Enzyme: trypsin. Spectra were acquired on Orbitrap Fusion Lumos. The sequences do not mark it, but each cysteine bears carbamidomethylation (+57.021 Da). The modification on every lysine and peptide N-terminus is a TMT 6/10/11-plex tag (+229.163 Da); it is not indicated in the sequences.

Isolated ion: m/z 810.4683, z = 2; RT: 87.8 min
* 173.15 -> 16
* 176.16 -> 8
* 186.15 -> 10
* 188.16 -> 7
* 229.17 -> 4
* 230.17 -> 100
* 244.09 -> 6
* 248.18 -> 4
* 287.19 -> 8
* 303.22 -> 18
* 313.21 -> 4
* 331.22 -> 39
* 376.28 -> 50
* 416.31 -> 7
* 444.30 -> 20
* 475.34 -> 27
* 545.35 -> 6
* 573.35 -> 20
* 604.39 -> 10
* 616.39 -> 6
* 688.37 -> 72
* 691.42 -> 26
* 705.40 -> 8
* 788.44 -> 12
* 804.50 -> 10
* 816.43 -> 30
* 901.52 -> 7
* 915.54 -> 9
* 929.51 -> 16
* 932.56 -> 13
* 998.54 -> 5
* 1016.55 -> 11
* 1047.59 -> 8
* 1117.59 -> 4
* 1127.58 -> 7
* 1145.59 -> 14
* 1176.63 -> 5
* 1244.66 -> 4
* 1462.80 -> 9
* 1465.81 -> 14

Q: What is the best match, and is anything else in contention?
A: TLEDQLSEVK
Confidence: confident, 99%

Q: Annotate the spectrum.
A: y1 at 376.28; y2 at 475.34; y3 at 604.39; y4 at 691.42; y5 at 804.50; y6 at 932.56; y7 at 1047.59; y8 at 1176.63; b1 at 331.22; b2 at 444.30; b3 at 573.35; b4 at 688.37; b5 at 816.43; b6 at 929.51; b7 at 1016.55; b8 at 1145.59; b9 at 1244.66; y6-NH3 at 915.54; b7-H2O at 998.54; b8-H2O at 1127.58; a1 at 303.22; a2 at 416.31; a3 at 545.35; a5 at 788.44; a6 at 901.52; a8 at 1117.59; internal DQ at 244.09; cleaved tag at 230.17

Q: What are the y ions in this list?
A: y1, y2, y3, y4, y5, y6, y7 and y8.

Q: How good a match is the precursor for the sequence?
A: The calculated value is m/z 810.4665, and the resulting error is +2.3 ppm.

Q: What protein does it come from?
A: Myosin-4 (Myh4, Q5SX39), residues 1255 to 1264.